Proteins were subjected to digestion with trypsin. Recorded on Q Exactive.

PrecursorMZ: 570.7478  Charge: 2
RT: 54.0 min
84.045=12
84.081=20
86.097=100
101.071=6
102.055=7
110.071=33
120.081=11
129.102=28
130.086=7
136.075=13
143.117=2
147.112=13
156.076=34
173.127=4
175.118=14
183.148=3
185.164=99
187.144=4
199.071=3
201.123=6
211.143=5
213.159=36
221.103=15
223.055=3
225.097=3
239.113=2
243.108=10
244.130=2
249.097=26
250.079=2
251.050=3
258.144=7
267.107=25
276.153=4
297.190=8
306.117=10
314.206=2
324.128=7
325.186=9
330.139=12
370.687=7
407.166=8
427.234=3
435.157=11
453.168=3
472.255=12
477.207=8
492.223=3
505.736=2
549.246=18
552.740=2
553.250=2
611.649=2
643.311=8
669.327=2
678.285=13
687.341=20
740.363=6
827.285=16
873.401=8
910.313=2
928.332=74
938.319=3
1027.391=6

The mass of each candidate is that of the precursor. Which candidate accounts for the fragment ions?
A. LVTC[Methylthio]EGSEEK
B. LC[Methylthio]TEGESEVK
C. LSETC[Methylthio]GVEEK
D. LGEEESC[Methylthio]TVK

A, which is LVTC[Methylthio]EGSEEK. Matches among the b and y ions: 10 for A, 2 for B, 4 for C and 2 for D.

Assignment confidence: high
Annotated peaks: imm E-H2O = 84.045, imm K-NH3 = 84.081, imm L/I = 86.097, imm E = 102.055, y1-H2O = 129.102, y1-NH3 = 130.086, y1 = 147.112, internal VT-CO = 173.127, a2 = 185.164, internal VT = 201.123, b2 = 213.159, internal TC[Methylthio]-CO = 223.055, internal TC[Methylthio] = 251.050, y2-H2O = 258.144, y2 = 276.153, b3 = 314.206, y4 = 492.223, y5 = 549.246, y6 = 678.285, y7 = 827.285, y8-H2O = 910.313, y8 = 928.332, y9 = 1027.391